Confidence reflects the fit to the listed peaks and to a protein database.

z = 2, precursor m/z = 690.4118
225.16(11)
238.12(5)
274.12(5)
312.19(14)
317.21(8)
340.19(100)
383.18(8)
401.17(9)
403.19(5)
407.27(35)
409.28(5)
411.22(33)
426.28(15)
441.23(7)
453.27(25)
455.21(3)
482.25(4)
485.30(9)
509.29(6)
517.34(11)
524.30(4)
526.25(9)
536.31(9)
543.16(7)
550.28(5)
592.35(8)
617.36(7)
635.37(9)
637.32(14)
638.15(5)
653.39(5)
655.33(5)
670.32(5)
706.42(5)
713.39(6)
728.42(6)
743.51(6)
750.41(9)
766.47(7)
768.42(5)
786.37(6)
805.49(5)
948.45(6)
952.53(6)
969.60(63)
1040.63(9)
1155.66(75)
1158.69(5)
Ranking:
1) [Delta:H(2)C(2)]-VVDAPEILTVLGK | fairly high
Mods: an acetaldehyde adduct on the N-terminus | Theoretical neutral mass: 1378.8072 Da | Error: +1.4 ppm | Matched intensity: 63% | Cleavages seen: 7 of 12 | Protein match: 26S proteasome non-ATPase regulatory subunit 6 homolog (RPN7, Q93Y35) | Location: 238-250 | Species: Arabidopsis thaliana | Residues whose order the peaks leave open: V1-V2, P5-E6, T9-V10, L11-K13
Fragment assignments:
- 317.21: y3
- 517.34: y5
- 743.51: y7
- 969.60: y9
- 485.30: y9^2+
- 1040.63: y10
- 1155.66: y11
- 225.16: b2
- 340.19: b3
- 411.22: b4
- 637.32: b6
- 750.41: b7
- 1158.69: b11-H2O
- 312.19: a3
- 453.27: internal PEIL
- 653.39: internal PEILTV

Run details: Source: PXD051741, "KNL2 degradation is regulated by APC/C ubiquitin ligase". Biological source: Arabidopsis thaliana. Experimental condition: extract: IgG bead affinity purification, in-gel tryptic digest. Cleavage enzyme: trypsin. Source instrument: maXis.